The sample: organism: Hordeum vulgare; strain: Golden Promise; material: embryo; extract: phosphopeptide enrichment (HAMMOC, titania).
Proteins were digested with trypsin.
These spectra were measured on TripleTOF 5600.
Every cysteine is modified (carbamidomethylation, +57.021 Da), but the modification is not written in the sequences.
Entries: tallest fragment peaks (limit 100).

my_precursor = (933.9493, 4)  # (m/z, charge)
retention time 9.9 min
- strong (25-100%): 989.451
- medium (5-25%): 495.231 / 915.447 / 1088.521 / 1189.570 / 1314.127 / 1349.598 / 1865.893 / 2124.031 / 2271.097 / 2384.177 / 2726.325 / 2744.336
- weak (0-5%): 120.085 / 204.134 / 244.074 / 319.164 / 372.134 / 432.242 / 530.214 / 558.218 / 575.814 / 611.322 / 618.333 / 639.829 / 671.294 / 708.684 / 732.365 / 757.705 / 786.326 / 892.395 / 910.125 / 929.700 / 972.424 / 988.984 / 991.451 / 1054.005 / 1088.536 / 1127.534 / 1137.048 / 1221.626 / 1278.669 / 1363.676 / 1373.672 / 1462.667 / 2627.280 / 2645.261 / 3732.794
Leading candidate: HTKPGILSMANAGPNTNGSQFFICTVPCNWLDGK 90%
PTMs: only the fixed ones | Elemental formula: C163H250N46O49S3 | Calculated monoisotopic mass: 3731.7647 Da | Bond coverage: 16 of 33 | Order not fixed by the main ion series: H1-N11, P14-Q20, G33-K34
Peak identities: [(204.134, "y2"), (319.164, "y3"), (372.134, "int(PCN)"), (432.242, "y4"), (495.231, "y8(2+)"), (575.814, "b11(2+)"), (611.322, "b12(2+)"), (618.333, "y5"), (639.829, "b13(2+)"), (671.294, "int(PCNWL)"), (708.684, "b21(3+)"), (732.365, "y6"), (757.705, "b22(3+)"), (786.326, "int(PCNWLD)"), (892.395, "y7"), (915.447, "b26(3+)"), (929.700, "parent-17(4+)"), (972.424, "y8-17"), (988.984, "b20(2+)"), (989.451, "y8"), (1054.005, "b21-17(2+)"), (1088.521, "y9"), (1127.534, "b22-17(2+)"), (1189.570, "y10"), (1221.626, "b12"), (1278.669, "b13"), (1314.127, "b25-18(2+)"), (1349.598, "y11"), (1363.676, "b26-18(2+)"), (1462.667, "y12"), (2124.031, "b21"), (2271.097, "b22"), (2384.177, "b23"), (2627.280, "b25-18"), (2645.261, "b25"), (2726.325, "b26-18"), (2744.336, "b26"), (3732.794, "parent")]